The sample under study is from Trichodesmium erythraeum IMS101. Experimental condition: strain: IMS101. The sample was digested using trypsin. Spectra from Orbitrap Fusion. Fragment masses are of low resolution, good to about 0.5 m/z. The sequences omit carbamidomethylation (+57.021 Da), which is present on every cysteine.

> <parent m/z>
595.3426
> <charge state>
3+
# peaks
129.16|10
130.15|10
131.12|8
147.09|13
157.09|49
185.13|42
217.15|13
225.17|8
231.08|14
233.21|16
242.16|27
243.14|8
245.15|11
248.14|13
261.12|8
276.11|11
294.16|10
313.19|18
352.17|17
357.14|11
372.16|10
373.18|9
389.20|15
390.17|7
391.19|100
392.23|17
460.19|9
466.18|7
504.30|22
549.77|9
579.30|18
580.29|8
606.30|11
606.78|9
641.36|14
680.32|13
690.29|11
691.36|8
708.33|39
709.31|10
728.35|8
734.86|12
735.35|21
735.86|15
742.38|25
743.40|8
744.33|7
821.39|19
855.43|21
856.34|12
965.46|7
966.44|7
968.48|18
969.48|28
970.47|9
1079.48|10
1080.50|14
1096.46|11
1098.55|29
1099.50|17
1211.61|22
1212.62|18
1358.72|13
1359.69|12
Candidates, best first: {"IAIQFLENLTHIPFK": 0.99}
Chemical formula: C86H134N20O21
Error: +1.5 ppm
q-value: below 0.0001
Source protein: Flavin reductase-like, FMN-binding (Tery_0302, Q119P3)
Protein positions: 118-132
Organism: Trichodesmium erythraeum
Stretches of unproven order: I1-A2, I3-Q4
Identified fragments:
mz,ion
129.16,y1-H2O
147.09,y1
157.09,a2
185.13,b2
276.11,y2-H2O
294.16,y2
391.19,y3
392.23,y3+i
504.30,y4
549.77,y9(2+)
606.30,y10(2+)
641.36,y5
680.32,y11(2+)
734.86,y12-H2O(2+)
742.38,y6
743.40,y6+i
855.43,y7
856.34,y7+i
969.48,y8
970.47,y8+i
1080.50,y9-H2O
1098.55,y9
1099.50,y9+i
1211.61,y10
1212.62,y10+i
1358.72,y11
1359.69,y11+i